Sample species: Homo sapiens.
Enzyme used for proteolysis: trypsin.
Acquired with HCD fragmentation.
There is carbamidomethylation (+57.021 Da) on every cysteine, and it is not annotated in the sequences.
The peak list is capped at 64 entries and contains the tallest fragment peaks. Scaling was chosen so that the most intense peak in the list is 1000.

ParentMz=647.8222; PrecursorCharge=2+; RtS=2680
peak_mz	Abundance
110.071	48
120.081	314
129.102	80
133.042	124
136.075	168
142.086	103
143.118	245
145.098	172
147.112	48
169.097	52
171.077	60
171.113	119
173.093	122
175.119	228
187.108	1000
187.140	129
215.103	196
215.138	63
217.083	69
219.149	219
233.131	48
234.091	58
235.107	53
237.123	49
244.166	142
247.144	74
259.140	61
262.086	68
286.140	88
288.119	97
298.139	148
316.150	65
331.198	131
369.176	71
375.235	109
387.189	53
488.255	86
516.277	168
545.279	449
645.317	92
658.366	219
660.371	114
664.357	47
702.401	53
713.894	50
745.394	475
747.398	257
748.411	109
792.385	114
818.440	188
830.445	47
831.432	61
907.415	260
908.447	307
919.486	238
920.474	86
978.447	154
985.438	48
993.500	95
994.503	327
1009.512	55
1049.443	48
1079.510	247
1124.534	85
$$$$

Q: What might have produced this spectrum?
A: GLDTYSLGGGGAAR [confident, 99%]

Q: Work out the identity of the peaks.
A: y9 (745.394); y7 (545.279); y10 (908.447); a2 (143.118); y1 (175.119); y8 (658.366); immonium Y (136.075); b11 (978.447); b2 (171.113); b3 (286.140); y6 (488.255); y12 (1124.534); b4-H2O (369.176); y11 (1009.512); b4 (387.189)

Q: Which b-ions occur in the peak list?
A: b2, b3, b4 and b11.

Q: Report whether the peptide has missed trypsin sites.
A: None.

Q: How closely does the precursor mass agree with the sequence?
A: The computed m/z is 647.8229; the error is therefore -1.1 ppm.